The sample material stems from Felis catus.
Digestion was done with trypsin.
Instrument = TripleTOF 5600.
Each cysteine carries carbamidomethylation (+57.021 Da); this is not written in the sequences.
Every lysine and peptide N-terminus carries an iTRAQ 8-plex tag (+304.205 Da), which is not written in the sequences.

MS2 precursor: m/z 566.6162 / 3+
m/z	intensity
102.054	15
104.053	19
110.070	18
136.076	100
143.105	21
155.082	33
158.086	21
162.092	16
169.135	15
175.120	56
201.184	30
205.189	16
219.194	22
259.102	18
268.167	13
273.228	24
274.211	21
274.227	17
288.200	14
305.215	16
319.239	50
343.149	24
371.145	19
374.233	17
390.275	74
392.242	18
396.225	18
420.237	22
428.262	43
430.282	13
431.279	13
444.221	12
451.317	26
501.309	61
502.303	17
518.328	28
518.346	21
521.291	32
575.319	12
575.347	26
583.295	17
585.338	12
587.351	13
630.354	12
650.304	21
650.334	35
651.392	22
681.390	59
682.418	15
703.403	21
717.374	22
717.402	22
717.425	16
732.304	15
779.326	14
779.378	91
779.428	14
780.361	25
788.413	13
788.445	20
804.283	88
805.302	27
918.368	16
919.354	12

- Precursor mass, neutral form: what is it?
  First m/z − 1.00728, then × 3: 1696.827 Da.

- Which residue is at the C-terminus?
  R, arginine.

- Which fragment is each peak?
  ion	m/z
y1	175.12
y2	288.20
y4	430.28
y5	501.31
y6	630.35
y7	717.40
y8	788.41
b1	392.24
b2	521.29
b3	650.33
b4	779.38
immonium E	102.05
immonium M	104.05
intact tag	305.22

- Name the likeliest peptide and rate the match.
  1. SEEEMASEAAALR	firm